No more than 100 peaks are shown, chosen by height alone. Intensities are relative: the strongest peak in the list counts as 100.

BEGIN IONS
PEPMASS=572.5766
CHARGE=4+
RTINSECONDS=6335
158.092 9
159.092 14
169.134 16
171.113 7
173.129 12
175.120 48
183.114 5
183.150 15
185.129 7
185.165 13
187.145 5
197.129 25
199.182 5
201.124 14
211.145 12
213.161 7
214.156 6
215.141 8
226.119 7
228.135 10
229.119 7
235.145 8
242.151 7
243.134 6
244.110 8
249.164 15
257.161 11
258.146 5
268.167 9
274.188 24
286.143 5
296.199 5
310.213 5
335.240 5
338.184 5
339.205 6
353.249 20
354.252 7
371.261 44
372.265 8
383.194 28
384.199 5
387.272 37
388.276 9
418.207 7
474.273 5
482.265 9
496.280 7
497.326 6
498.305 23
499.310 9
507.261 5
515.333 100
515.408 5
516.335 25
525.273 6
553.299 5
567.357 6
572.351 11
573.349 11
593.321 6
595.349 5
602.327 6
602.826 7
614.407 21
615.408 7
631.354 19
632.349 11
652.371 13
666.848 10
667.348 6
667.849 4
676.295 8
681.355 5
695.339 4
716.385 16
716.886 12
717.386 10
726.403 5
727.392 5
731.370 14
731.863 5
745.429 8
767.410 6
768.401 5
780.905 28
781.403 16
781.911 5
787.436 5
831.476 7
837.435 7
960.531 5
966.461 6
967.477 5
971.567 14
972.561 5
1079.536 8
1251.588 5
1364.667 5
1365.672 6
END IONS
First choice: VPLGDLGVDLSHLDELVQIVR [99%]
PTMs: none
Calculated monoisotopic mass: 2286.2583 Da
Error: +8.3 ppm
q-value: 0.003
Specificity: one end was not made by the enzyme
Order not shown by the fragments: V1-P2, G4-D5, V8-H12
Labelled peaks:
175.120: y1
274.188: y2
387.272: y3
515.333: y4
614.407: y5
971.567: y8
197.129: b2
310.213: b3
482.265: b5
595.349: b6
652.371: b7
602.327: b12++
716.385: b14++
780.905: b15++
837.435: b16++
158.092: y1-NH3
257.161: y2-NH3
497.326: y4-H2O
498.305: y4-NH3
593.321: b12-H2O++
169.134: a2
567.357: a6
171.113: internal LG
173.129: internal LS-CO
183.114: internal LS-H2O
183.150: internal PL-CO
185.165: internal LV-CO
201.124: internal LS
211.145: internal PL
213.161: internal LV
214.156: internal QI-CO
215.141: internal EL-CO
228.135: internal VQ
229.119: internal DL
242.151: internal QI
243.134: internal EL
268.167: internal PLG
286.143: internal LGD
338.184: internal LSH
383.194: internal PLGD
496.280: internal PLGDL
553.299: internal PLGDLG
384.199: internal PLGD isotope
388.276: y3 isotope
499.310: y4-NH3 isotope
516.335: y4 isotope
602.826: b12++ isotope
615.408: y5 isotope
716.886: b14++ isotope
717.386: b14++ 2nd isotope
781.403: b15++ isotope
781.911: b15++ 2nd isotope
972.561: y8 isotope

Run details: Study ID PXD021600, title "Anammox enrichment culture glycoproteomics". The study covers Candidatus Kuenenia stuttgartensis and Candidatus Brocadia sapporoensis. The sample: material: enrichment culture biomass. Peptides were generated by digestion with trypsin. Peptides were fragmented with HCD and the spectra were recorded on Q Exactive.